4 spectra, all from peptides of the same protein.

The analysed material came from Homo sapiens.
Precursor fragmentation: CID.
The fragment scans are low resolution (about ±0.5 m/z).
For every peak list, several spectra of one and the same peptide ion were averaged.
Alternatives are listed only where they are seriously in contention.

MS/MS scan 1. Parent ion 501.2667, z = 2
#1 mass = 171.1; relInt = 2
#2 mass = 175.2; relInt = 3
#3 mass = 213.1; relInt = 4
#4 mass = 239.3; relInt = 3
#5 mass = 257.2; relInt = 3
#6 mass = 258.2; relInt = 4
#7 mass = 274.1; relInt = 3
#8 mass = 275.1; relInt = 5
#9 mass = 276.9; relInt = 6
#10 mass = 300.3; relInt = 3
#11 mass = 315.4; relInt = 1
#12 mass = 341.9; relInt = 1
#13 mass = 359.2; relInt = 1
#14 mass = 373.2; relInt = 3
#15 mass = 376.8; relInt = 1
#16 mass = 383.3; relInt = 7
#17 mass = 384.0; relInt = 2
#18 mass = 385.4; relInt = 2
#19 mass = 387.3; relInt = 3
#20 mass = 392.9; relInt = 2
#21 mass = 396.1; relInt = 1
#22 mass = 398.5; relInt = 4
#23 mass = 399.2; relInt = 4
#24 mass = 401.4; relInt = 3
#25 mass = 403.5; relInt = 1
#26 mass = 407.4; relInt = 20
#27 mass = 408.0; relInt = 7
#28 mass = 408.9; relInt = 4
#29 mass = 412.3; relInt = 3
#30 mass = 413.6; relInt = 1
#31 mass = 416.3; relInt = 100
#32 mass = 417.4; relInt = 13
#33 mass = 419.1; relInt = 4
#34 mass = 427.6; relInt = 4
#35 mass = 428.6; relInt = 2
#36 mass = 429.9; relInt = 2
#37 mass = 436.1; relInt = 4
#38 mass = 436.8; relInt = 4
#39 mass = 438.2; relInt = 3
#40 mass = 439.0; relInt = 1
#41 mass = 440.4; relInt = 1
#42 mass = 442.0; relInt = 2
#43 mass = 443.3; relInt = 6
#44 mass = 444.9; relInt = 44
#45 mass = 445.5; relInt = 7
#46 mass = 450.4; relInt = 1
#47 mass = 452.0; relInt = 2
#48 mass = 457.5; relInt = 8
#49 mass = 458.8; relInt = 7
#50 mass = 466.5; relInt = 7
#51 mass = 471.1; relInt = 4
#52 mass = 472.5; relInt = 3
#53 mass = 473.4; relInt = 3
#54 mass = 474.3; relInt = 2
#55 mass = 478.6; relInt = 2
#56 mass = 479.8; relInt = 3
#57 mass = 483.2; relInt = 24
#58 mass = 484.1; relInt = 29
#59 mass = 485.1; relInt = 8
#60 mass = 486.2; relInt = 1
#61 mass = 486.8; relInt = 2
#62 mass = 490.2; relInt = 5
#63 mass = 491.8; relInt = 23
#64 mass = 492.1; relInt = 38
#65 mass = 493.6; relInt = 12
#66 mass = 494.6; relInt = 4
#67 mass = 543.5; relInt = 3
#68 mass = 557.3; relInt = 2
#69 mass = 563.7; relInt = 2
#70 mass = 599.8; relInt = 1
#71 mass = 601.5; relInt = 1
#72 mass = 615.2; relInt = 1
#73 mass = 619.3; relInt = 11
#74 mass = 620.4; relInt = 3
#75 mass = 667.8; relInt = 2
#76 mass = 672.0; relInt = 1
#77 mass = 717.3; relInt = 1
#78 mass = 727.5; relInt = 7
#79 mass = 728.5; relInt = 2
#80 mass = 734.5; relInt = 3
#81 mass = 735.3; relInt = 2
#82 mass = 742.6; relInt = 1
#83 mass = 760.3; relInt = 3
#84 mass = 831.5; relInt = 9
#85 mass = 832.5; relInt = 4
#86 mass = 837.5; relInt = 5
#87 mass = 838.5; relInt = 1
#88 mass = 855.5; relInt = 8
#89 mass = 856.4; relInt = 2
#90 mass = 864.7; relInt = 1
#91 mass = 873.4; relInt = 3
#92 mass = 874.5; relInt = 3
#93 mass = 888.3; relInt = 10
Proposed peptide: LGPDESKQK
Estimated confidence: 0.99
Interpreted peaks:
416.3	y7^2
444.9	y8^2
492.1	p-18^2
407.4	y7-18^2
619.3	y5
888.3	y8
831.5	y7
855.5	b8
727.5	b7
383.3	b4
275.1	y2
837.5	b8-18
832.5	y7 M+1
258.2	y2-17
734.5	y6
620.4	y5 M+1
257.2	y2-18
728.5	b7 M+1
856.4	b8 M+1

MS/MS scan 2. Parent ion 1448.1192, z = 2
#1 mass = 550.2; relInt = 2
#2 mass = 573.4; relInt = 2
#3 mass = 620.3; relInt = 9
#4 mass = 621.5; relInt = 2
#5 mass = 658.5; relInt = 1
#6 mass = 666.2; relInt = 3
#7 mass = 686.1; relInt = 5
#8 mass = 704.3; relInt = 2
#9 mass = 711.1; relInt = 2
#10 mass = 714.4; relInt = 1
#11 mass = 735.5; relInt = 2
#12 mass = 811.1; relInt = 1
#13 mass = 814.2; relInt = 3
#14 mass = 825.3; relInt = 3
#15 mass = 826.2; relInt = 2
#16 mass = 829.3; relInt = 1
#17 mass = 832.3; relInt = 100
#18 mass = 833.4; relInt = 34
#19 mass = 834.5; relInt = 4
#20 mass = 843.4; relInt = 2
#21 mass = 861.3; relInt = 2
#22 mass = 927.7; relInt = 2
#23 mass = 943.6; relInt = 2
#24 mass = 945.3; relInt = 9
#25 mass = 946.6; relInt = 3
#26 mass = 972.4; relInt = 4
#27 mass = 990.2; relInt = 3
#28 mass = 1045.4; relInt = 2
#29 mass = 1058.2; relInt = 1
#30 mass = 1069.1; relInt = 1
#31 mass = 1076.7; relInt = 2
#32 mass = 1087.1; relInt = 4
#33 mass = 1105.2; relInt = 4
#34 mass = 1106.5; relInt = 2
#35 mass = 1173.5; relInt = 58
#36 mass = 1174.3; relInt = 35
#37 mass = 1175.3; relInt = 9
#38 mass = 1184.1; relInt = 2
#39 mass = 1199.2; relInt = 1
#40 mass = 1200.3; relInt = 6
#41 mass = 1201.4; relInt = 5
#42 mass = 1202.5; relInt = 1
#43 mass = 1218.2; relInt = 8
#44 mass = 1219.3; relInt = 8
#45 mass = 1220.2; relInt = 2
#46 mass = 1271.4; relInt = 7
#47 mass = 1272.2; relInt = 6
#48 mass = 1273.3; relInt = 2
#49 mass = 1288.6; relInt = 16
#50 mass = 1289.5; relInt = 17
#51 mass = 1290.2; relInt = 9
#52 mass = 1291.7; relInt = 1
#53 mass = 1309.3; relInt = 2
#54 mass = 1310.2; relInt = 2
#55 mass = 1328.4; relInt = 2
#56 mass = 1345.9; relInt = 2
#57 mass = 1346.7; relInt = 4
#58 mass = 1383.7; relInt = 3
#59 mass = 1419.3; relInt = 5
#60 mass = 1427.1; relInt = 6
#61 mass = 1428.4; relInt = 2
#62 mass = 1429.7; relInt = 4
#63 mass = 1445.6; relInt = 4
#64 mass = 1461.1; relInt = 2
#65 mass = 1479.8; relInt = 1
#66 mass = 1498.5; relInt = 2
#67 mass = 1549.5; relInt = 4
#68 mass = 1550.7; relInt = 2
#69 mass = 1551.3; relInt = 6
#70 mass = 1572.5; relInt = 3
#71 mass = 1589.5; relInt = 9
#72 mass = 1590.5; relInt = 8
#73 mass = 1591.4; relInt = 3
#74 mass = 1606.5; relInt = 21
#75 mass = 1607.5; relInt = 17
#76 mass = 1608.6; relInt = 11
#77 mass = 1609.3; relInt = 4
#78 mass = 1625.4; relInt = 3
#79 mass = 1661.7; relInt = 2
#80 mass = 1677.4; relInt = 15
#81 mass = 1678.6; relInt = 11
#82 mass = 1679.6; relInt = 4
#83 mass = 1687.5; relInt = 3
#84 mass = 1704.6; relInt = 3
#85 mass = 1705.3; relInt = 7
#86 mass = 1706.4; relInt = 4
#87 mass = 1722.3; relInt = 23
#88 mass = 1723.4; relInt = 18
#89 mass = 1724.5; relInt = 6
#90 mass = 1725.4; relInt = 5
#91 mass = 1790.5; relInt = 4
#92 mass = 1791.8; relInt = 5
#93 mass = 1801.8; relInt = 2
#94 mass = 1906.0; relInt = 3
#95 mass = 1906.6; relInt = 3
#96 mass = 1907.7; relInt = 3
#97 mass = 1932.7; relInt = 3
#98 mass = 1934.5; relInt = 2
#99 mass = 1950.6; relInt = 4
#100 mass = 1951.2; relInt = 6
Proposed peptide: EFYQC[Carbamidomethyl]DFDIAGNFDPMIPDAEC[Carbamidomethyl]LK
Estimated confidence: 0.99
Interpreted peaks:
832.3	y7
1173.5	y10
1174.3	y10 M+1
833.4	y7 M+1
1722.3	b14
1606.5	y14
1723.4	b14 M+1
1289.5	b10
1288.6	y11
1677.4	y15
1678.6	y15 M+1
620.3	y5
945.3	y8
1589.5	b13-18 or y14-17
1218.2	b9
1219.3	b9 M+1
1200.3	b9-18
1549.5	y13
1950.6	b16
972.4	b7-18
1105.2	b8
990.2	b7
1704.6	b14-18
814.2	y7-18
825.3	b6-18
1932.7	b16-18
1383.7	y23^2
1310.2	y22^2
1550.7	y13 M+1

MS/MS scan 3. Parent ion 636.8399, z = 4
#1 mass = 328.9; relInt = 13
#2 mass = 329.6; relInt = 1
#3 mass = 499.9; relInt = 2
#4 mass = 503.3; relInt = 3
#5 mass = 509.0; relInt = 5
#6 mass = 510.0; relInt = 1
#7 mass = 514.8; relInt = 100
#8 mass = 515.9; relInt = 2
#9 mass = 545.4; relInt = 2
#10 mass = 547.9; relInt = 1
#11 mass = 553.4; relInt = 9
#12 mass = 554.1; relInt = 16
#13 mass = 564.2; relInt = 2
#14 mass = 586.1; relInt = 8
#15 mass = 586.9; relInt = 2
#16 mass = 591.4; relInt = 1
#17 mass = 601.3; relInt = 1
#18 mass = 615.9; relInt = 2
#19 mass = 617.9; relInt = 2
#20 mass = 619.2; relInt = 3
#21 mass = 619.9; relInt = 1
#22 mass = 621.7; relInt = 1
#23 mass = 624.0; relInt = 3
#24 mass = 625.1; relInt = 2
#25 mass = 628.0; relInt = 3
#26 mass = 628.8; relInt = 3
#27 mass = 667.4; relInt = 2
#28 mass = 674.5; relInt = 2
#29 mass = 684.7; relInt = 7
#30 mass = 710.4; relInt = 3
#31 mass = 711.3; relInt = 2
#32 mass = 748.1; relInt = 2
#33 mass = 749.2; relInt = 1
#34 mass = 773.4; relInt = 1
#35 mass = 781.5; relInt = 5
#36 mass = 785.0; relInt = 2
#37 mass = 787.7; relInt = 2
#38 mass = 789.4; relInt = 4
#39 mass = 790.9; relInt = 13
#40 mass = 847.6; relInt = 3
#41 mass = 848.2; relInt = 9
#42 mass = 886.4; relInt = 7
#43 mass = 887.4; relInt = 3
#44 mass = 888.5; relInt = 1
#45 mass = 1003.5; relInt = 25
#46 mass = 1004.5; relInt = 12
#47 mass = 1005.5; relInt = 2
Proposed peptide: SVTSREEVDVRREDLVEEIKR
Estimated confidence: 0.99
Interpreted peaks:
514.8	y12^3
1003.5	b9
554.1	b14^3
790.9	b20^3
1004.5	b9 M+1
553.4	y13^3
586.1	y14^3
789.4	b7
503.3	a5
674.5	y5

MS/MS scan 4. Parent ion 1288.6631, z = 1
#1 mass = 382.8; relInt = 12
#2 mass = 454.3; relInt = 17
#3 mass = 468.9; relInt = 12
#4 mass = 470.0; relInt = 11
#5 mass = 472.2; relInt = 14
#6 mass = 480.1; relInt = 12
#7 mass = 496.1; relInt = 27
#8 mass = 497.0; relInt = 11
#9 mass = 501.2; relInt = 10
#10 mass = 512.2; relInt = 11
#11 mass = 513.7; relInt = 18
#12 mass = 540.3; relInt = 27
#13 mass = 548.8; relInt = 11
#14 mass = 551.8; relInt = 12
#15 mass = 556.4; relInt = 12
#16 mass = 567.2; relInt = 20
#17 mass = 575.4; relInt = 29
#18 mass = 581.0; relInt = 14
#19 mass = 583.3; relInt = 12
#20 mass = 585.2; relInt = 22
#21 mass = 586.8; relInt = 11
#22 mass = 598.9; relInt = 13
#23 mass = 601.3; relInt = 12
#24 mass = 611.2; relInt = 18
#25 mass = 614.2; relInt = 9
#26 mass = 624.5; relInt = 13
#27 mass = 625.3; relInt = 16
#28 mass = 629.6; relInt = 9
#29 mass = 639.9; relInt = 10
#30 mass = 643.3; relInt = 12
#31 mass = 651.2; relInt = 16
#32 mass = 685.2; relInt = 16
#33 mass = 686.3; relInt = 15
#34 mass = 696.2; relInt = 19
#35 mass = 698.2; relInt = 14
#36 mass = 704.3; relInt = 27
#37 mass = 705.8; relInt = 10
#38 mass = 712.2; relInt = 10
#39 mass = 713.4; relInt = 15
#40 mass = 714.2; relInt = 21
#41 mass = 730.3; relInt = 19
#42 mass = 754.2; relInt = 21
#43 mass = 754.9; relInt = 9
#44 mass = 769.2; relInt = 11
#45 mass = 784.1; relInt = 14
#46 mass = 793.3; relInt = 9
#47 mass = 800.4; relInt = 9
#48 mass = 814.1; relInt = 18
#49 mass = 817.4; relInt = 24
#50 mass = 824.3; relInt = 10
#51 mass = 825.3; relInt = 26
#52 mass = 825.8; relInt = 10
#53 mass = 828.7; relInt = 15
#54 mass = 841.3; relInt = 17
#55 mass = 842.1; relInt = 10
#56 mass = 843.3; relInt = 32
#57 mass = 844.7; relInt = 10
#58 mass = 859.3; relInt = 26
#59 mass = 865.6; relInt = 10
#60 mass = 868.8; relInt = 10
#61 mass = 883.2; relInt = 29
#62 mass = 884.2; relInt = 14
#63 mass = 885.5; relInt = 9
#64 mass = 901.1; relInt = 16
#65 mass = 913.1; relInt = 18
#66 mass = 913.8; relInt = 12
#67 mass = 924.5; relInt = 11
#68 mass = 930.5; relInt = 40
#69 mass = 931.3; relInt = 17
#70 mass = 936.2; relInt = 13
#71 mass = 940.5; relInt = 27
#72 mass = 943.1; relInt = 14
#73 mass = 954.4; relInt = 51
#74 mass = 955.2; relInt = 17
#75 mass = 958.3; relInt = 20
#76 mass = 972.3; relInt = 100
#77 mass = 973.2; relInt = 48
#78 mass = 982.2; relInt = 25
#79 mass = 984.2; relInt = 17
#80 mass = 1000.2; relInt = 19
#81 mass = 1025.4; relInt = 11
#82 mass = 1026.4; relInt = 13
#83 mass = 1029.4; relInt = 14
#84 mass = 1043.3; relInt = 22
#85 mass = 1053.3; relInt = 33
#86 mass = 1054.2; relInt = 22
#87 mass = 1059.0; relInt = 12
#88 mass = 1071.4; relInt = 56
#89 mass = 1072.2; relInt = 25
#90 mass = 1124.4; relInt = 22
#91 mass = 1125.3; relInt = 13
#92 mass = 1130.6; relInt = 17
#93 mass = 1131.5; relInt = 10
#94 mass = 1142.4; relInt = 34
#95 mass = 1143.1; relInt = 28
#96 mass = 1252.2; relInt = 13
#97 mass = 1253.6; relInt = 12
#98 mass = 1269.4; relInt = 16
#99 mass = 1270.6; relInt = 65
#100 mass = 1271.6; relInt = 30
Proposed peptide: ASAELIEEEVAK
Estimated confidence: 0.99
Interpreted peaks:
972.3	b9
1270.6	p-18
1071.4	b10
954.4	b9-18
973.2	b9 M+1
930.5	y8
1142.4	b11
1053.3	b10-18
843.3	b8
704.3	y6
825.3	b8-18
817.4	y7
1054.2	b10-18 M+1
585.2	b6
1124.4	b11-18
714.2	b7
567.2	b6-18
696.2	b7-18
472.2	b5
1125.3	b11-18 M+1

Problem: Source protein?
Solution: Histidine--tRNA ligase, cytoplasmic (HARS1, P12081).

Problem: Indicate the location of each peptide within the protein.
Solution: ASAELIEEEVAK (26-37), LGPDESKQK (45-53), EFYQCDFDIAGNFDPMIPDAECLK (170-193), SVTSREEVDVRREDLVEEIKR (480-500).

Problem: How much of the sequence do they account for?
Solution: Residues covered: 66; residues in the protein: 509; coverage: 13%.